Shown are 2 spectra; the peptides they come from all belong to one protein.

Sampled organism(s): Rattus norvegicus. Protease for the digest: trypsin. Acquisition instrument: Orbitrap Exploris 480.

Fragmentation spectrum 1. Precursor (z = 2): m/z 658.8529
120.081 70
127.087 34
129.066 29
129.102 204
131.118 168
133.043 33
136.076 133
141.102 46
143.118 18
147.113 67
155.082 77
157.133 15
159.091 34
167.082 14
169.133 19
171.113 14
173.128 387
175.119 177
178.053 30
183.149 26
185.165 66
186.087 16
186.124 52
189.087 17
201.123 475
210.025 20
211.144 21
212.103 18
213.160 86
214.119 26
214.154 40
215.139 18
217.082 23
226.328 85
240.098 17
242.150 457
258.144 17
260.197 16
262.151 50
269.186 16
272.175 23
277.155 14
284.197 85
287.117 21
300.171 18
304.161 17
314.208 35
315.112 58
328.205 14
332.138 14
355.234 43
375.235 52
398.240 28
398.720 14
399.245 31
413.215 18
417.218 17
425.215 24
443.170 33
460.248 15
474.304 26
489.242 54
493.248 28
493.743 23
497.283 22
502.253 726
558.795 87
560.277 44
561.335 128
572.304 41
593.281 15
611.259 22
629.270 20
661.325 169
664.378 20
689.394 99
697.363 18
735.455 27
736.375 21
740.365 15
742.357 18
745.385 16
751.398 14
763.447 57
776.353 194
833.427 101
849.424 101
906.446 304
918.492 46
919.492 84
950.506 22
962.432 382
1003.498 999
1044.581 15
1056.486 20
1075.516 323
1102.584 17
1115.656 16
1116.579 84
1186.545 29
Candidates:
* SLLPGC[+57.0215]QSVISR	0.99
Fragment ions: 127.087 internal-PG-28; 133.043 Imm-C(cam); 155.082 internal-PG; 173.128 a(2); 175.119 y(1); 183.149 internal-LP-28; 185.165 internal-VI-28; 201.123 b(2); 211.144 internal-LP; 213.160 internal-VI; 262.151 y(2); 314.208 b(3); 315.112 internal-PGC[+57.0215]; 375.235 y(3); 425.215 y(7)(2+); 443.170 internal-PGC[+57.0215]Q; 474.304 y(4); 493.248 y(9)-18(2+); 493.743 y(9)-17(2+); 502.253 y(9)(2+); 558.795 y(10)(2+); 561.335 y(5); 629.270 internal-PGC[+57.0215]QSV; 689.394 y(6); 849.424 y(7); 906.446 y(8); 1003.498 y(9); 1116.579 y(10)
Probably mixed in: LQIWDTAGQER (2+, m/z 658.83): 242.150 b(2); 304.161 y(2); 355.234 b(3); 489.242 y(4); 560.277 y(5); 661.325 y(6); 776.353 y(7); 962.432 y(8); 1075.516 y(9)

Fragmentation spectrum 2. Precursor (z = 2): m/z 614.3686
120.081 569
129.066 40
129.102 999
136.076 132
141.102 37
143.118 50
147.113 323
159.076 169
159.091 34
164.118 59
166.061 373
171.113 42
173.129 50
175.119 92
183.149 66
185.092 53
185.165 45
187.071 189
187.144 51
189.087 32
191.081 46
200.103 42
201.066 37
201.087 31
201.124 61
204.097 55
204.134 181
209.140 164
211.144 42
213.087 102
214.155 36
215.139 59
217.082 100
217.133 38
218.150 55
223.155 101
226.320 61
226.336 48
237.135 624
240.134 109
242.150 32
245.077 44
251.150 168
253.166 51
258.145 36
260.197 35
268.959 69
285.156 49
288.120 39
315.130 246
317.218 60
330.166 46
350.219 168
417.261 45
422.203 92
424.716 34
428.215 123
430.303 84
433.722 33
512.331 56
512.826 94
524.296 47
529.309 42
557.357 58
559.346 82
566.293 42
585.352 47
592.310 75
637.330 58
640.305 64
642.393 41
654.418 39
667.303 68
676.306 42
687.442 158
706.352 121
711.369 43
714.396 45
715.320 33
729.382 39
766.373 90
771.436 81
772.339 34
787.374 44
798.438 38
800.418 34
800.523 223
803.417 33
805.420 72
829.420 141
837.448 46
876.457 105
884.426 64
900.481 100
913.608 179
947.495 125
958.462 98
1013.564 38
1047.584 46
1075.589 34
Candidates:
* DAQLIKELGLK	0.99
Fragment ions: 129.102 y(1)-18; 147.113 y(1); 159.076 a(2); 187.071 b(2); 260.197 y(2); 315.130 b(3); 317.218 y(3); 428.215 b(4); 430.303 y(4); 512.331 y(9)-18(2+); 512.826 y(9)-17(2+); 559.346 y(5); 687.442 y(6); 798.438 b(7); 800.523 y(7); 913.608 y(8)

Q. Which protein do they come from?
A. Persulfide dioxygenase ETHE1, mitochondrial (Ethe1, A6J903).

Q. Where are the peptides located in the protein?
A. DAQLIKELGLK (61-71), SLLPGCQSVISR (93-104).

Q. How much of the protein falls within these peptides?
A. Sequence coverage: 23/254 residues, 9%.